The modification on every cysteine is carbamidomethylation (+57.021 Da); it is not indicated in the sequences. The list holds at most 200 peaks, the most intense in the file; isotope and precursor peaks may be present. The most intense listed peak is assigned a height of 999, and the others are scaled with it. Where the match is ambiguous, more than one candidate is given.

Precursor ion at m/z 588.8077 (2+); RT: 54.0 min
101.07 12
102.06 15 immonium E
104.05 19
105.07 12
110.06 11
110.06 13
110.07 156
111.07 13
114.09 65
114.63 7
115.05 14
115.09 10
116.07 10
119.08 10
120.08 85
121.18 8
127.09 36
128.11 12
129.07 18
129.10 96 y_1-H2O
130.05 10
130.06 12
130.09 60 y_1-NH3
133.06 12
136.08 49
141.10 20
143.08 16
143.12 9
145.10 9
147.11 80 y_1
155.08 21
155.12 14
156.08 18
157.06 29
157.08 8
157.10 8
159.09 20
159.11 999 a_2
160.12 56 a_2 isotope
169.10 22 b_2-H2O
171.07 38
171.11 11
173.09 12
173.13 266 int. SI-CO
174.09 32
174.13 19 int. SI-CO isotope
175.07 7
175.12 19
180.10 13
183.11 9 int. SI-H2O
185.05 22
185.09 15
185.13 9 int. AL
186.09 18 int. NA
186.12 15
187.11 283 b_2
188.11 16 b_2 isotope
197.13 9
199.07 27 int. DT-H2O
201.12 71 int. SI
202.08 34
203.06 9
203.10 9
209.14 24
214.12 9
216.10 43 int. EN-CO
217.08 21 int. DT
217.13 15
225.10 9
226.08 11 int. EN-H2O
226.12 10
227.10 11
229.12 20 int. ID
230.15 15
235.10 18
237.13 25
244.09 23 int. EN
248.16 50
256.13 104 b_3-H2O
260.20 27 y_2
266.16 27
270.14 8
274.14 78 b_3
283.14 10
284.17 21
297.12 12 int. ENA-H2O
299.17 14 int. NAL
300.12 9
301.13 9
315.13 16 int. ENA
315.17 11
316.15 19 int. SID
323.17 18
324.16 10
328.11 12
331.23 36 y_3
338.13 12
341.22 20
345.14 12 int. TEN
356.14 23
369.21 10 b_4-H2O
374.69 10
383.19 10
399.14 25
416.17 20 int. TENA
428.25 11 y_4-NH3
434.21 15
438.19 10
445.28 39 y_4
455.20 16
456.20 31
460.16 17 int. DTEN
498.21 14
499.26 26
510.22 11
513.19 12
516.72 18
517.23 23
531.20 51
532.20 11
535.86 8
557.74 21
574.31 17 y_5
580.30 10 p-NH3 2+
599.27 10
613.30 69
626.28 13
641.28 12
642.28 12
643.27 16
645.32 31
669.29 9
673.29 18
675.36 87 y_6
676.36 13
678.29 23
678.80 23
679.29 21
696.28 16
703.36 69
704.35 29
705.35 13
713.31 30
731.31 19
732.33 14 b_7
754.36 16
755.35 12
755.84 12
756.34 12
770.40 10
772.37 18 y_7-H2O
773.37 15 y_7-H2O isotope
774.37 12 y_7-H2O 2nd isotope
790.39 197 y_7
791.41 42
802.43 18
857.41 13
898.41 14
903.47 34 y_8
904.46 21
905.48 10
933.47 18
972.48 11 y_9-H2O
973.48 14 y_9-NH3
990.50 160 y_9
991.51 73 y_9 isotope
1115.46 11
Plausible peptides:
* SVSIDTENALK (99%)
Modified residues: none | Backbone bonds with an ion: 9 of 10

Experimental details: The proteins had been digested by trypsin. For these measurements the instrument was Q Exactive and fragmentation was done by HCD.